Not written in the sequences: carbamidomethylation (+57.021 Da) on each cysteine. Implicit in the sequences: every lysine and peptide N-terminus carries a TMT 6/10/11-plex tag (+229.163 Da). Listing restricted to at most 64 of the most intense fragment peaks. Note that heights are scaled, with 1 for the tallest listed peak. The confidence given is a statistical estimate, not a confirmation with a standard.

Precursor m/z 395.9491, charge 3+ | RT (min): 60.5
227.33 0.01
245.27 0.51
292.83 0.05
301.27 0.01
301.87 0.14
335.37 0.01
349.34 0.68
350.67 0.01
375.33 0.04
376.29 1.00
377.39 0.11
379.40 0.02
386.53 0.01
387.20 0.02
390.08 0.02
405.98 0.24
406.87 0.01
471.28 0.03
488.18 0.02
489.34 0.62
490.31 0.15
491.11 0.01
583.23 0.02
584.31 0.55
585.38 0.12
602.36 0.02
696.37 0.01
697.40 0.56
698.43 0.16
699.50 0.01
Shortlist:
1. VALAILK	0.45
2. VALALLK	0.45
I/L variants: identical fragment masses.
Precursor neutral mass: 1184.825 Da
Peak assignments (best match):
376.29,y1
349.34,b5++
489.34,y2
697.40,b5
584.31,b4
245.27,y2++
405.98,b6++
698.43,b5 M+1
490.31,y2 M+1
301.87,y3++
377.39,y1 M+1
292.83,b4++
471.28,y2-H2O
390.08,parent-H2O+++

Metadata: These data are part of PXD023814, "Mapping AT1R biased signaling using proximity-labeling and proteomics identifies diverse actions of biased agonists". Organism(s): Homo sapiens. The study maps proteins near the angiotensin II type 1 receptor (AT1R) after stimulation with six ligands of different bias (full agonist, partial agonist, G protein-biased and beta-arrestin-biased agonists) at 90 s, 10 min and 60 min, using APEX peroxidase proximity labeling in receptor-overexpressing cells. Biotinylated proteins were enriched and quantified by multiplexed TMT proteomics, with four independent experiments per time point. Sample details: material: cells (streptavidin-enriched proximity-labeled proteins); genotype: doxycycline-inducible AT1R-APEX overexpression; extract: biotin-streptavidin enrichment; method: TMT multiplexed labeling, Orbitrap. Cleavage enzyme: trypsin. The spectra were recorded with CID fragmentation. Fragments were measured at unit resolution, so match them within 0.5 m/z.